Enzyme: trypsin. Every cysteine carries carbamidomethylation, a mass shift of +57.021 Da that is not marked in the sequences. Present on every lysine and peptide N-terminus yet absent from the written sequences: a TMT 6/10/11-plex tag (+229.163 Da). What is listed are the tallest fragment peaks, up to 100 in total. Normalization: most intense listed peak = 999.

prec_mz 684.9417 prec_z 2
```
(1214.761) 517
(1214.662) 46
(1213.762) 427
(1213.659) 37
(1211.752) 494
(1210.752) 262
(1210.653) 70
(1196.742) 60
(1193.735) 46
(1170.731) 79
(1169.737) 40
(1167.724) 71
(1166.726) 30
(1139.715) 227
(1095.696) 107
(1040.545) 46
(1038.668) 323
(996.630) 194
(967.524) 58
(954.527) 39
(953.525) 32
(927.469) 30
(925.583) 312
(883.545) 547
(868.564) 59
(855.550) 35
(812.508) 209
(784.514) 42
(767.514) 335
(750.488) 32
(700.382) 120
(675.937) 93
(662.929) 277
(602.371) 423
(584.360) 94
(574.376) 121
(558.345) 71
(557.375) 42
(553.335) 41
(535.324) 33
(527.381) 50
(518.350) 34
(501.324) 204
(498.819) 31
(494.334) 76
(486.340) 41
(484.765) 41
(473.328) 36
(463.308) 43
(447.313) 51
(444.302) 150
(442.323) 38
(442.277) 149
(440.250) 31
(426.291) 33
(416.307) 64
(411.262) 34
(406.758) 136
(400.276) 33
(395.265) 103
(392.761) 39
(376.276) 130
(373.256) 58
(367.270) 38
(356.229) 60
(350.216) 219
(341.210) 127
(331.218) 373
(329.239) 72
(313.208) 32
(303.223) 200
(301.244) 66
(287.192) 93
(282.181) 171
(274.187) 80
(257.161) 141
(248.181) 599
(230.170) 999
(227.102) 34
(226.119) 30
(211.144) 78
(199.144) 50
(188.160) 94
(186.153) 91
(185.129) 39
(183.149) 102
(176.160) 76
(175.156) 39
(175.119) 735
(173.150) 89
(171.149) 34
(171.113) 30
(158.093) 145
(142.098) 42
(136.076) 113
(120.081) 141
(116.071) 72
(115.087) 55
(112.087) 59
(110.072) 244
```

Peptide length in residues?
Its length is 11 residues.

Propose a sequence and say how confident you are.
TLGTPIAIVVR, probability 99%

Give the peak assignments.
112.087 = R-NH3 immonium, 158.093 = y1-NH3, 175.119 = y1, 230.170 = intact tag, 257.161 = y2-NH3, 274.187 = y2, 282.181 = internal PIA, 303.223 = a1, 331.218 = b1, 356.229 = y3-NH3, 373.256 = y3, 395.265 = internal PIAI, 416.307 = a2, 426.291 = b2-H2O, 444.302 = b2, 473.328 = a3, 486.340 = y4, 494.334 = internal PIAIV, 501.324 = b3, 557.375 = y5, 574.376 = a4, 584.360 = b4-H2O, 602.371 = b4, 675.937 = prec-H2O++, 750.488 = y7-NH3, 767.514 = y7, 784.514 = a6, 812.508 = b6, 855.550 = a7, 868.564 = y8, 883.545 = b7, 925.583 = y9, 996.630 = b8, 1038.668 = y10, 1095.696 = b9

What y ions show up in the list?
y1, y2, y3, y4, y5, y7, y8, y9 and y10.

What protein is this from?
Chorismate synthase (aroC, Q31RS5), residues 75 to 85.